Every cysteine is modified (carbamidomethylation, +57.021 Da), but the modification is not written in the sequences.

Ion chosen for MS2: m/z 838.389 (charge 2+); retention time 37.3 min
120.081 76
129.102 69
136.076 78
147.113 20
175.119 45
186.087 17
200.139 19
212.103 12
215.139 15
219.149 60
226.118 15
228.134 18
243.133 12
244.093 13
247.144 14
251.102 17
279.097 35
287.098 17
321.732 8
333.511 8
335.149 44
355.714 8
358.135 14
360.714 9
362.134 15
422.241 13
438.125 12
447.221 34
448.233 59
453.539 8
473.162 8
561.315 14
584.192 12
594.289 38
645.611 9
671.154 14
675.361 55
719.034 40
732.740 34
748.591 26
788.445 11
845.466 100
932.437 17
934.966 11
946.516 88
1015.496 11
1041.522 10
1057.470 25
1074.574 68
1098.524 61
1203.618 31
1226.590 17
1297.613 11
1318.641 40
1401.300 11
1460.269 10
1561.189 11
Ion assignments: 175.119 [y1]; 335.149 [y2]; 448.233 [y3]; 561.315 [y4]; 675.361 [y5]; 788.445 [y6]; 845.466 [y7]; 946.516 [y8]; 1074.574 [y9]; 1203.618 [y10]; 1318.641 [y11]; 287.098 [b3]; 358.135 [b4]; 473.162 [b5]; 584.192 [b6-H2O]
Peptide call: GDNADEQTGINIICR
Chance of being right: 99%
Mods: only the fixed ones | Molecular formula: C66H110N22O27S | Calculated monoisotopic mass: 1674.7631 Da | Explained intensity: 39% | Cleavages seen: 12 of 14 | Precursor neutral mass: 1674.763 Da

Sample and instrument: Digestion enzyme: trypsin. These spectra were measured on Q Exactive HF.